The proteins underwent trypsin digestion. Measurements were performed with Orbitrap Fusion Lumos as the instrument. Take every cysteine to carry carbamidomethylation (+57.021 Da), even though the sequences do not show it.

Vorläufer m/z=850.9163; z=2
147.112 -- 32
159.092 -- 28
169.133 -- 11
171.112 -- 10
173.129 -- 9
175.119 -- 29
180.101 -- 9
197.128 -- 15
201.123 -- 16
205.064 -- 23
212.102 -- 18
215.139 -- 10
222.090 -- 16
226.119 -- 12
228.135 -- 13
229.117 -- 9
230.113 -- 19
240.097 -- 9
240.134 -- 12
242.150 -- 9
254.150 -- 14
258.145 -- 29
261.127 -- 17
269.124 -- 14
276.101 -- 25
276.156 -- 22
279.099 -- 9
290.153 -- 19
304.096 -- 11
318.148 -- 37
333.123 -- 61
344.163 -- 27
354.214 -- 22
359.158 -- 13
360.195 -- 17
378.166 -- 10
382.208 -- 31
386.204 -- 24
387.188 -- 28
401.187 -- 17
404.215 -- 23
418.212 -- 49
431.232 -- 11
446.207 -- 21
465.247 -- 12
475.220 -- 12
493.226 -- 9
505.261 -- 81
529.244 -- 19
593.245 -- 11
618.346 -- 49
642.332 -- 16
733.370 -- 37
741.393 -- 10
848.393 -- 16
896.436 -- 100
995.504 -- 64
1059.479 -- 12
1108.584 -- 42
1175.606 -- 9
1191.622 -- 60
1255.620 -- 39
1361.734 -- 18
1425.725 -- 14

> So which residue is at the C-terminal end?
Lysine [K].

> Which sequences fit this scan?
GAM[Oxidation]GIM[Oxidation]LVYDITQEK [99%]

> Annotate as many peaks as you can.
y1 at 147.112, internal-GI at 171.112, internal-IT-H2O at 197.128, internal-DI-CO at 201.123, internal-M[Oxidation]G at 205.064, b3-CH4SO at 212.102, internal-IT at 215.139, internal-DI at 229.117, internal-TQ at 230.113, y2-H2O at 258.145, internal-IM[Oxidation] at 261.127, b4-CH4SO at 269.124, b3 at 276.101, y2 at 276.156, internal-YD at 279.099, internal-M[Oxidation]GI at 318.148, b4 at 333.123, internal-TQE at 359.158, internal-M[Oxidation]LV at 360.195, internal-VYD at 378.166, b5-CH4SO at 382.208, y3-H2O at 386.204, y3-NH3 at 387.188, y3 at 404.215, a5 at 418.212, internal-GIM[Oxidation]L at 431.232, b5 at 446.207, internal-YDIT at 493.226, y4 at 505.261, b6-CH4SO at 529.244, b6 at 593.245, y5 at 618.346, b7-CH4SO at 642.332, y6 at 733.370, b8-CH4SO at 741.393, y7 at 896.436, y8 at 995.504, y9 at 1108.584, y10-CH4SO at 1191.622, y10 at 1255.620, y12-CH4SO at 1361.734, y12 at 1425.725

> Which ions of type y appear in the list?
y1, y2, y3, y4, y5, y6, y7, y8, y9, y10 and y12.

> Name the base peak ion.
m/z 896.436 = y7; the last 7 residues (YDITQEK), charge 1+.